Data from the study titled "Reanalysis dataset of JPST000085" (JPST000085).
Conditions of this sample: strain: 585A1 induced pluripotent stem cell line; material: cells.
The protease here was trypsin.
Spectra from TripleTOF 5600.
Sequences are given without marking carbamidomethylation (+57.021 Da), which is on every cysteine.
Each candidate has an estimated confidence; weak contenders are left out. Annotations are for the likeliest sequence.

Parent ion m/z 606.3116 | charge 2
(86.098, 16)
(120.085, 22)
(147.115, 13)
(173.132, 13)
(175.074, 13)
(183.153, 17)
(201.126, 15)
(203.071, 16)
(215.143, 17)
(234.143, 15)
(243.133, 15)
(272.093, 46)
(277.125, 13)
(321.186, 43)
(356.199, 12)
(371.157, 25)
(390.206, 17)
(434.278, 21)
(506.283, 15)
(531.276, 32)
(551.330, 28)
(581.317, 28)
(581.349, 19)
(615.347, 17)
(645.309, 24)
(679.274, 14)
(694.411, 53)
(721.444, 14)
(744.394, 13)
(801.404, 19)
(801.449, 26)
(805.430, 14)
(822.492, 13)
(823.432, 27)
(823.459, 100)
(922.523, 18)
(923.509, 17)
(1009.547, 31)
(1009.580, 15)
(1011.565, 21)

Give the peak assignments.
- 147.12: y1
- 234.14: y2
- 694.41: y6
- 823.46: y7
- 922.52: y8
- 1009.55: y9
- 805.43: y7-H2O
- 272.09: b3-H2O
- 371.16: b4-H2O
- 175.07: a2
- 86.10: immonium L/I

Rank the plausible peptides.
DSSVELFLSSK
Match confidence: 99%
Competing matches: none close

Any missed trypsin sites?
None present.

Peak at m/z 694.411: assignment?
Ion: y6. m/z: 694.411. Corresponds to the last 6 residues (LFLSSK), charge 1+.

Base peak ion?
For m/z 823.459, the assignment is y7: the last 7 residues (ELFLSSK), charge 1+.